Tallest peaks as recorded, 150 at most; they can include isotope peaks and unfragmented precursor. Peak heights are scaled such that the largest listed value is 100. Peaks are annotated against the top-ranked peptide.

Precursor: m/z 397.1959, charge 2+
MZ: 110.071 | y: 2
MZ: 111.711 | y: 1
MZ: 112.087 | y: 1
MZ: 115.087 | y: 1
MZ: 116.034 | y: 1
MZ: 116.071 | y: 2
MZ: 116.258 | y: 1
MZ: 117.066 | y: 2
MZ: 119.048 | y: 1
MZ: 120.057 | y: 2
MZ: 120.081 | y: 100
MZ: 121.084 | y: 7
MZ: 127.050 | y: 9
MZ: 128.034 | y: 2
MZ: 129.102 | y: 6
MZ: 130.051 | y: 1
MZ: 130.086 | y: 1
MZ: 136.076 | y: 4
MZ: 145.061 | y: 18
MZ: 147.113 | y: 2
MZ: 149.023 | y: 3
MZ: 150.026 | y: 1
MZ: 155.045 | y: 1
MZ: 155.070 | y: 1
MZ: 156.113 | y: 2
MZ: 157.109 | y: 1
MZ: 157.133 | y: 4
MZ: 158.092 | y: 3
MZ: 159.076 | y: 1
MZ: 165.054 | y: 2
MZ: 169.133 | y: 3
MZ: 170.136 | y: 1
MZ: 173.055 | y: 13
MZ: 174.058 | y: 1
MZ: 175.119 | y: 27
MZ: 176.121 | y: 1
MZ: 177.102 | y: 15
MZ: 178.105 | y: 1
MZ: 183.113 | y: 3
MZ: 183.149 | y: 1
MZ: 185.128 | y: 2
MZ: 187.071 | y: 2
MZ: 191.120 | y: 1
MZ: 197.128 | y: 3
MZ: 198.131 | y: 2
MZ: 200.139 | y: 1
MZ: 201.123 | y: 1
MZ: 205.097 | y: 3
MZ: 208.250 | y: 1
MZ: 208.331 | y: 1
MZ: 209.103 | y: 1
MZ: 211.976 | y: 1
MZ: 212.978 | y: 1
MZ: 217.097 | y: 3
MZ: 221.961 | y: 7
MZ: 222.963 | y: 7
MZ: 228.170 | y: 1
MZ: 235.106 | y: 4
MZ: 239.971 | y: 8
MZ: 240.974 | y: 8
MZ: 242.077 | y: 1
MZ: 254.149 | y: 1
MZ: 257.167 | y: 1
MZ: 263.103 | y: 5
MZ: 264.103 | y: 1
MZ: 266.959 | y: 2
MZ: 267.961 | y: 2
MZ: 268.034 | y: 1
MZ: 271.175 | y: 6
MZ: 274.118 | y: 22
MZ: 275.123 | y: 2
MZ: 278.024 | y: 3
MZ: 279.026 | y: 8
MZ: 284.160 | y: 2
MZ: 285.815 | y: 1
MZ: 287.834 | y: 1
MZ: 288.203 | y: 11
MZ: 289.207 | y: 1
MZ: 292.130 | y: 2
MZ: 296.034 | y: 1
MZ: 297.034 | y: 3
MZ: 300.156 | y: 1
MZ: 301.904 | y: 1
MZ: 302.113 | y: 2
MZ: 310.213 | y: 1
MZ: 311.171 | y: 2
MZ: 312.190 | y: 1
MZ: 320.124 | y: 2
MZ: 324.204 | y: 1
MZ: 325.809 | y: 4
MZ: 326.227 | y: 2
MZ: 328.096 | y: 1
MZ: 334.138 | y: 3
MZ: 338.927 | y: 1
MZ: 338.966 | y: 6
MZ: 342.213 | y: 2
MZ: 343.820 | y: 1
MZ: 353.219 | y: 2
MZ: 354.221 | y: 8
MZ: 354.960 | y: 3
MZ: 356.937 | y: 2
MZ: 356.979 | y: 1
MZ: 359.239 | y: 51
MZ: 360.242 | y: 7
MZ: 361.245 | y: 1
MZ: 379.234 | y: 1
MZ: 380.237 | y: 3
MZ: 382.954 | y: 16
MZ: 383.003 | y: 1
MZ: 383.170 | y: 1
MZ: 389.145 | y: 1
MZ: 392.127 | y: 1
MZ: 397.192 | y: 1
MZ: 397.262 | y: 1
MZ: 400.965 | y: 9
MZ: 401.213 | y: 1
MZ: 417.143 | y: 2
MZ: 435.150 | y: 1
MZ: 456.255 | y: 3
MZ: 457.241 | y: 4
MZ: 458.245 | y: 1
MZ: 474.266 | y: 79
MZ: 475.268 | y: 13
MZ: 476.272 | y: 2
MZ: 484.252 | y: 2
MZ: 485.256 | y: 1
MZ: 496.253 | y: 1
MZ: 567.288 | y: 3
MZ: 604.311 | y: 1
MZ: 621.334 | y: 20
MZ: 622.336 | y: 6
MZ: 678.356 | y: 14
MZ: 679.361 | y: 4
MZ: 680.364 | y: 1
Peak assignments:
| m/z | ion |
|---|---|
| 175.12 | y1 +R |
| 288.20 | y2 +I |
| 359.24 | y3 +A |
| 474.27 | y4 +D |
| 621.33 | y5 +F |
| 311.17 | y5++ |
| 678.36 | y6 +G |
| 173.06 | b2 +N[Deamidated]G |
| 320.12 | b3 +F |
| 435.15 | b4 +D |
| 157.11 | y1-H2O |
| 158.09 | y1-NH3 |
| 271.18 | y2-NH3 |
| 342.21 | y3-NH3 |
| 456.26 | y4-H2O |
| 457.24 | y4-NH3 |
| 604.31 | y5-NH3 |
| 155.05 | b2-H2O |
| 302.11 | b3-H2O |
| 417.14 | b4-H2O |
| 145.06 | a2 |
| 292.13 | a3 |
| 397.19 | p++ |
| 157.13 | internal AI-CO |
| 159.08 | internal DA-CO |
| 177.10 | internal GF-CO |
| 185.13 | internal AI |
| 187.07 | internal DA |
| 205.10 | internal GF |
| 235.11 | internal FD-CO |
| 263.10 | internal FD |
| 300.16 | internal DAI |
| 334.14 | internal FDA |
| 112.09 | immonium R-NH3 |
| 120.08 | immonium F |
| 121.08 | immonium F isotope |
| 174.06 | b2 isotope |
| 176.12 | y1 isotope |
| 178.11 | internal GF-CO isotope |
| 264.10 | internal FD isotope |
| 289.21 | y2 isotope |
| 360.24 | y3 isotope |
| 361.25 | y3 2nd isotope |
| 458.25 | y4-NH3 isotope |
| 475.27 | y4 isotope |
| 476.27 | y4 2nd isotope |
| 622.34 | y5 isotope |
| 679.36 | y6 isotope |
| 680.36 | y6 2nd isotope |
Rank 1: N[Deamidated]GFDAIR (95%)
Chemical formula: C34H52N10O12
Theoretical neutral mass: 792.3766 Da
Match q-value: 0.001
Observed mass: 792.377 Da
Residues the ladder does not order: none

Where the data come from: Protease for the digest: trypsin. Acquired on Q Exactive with HCD.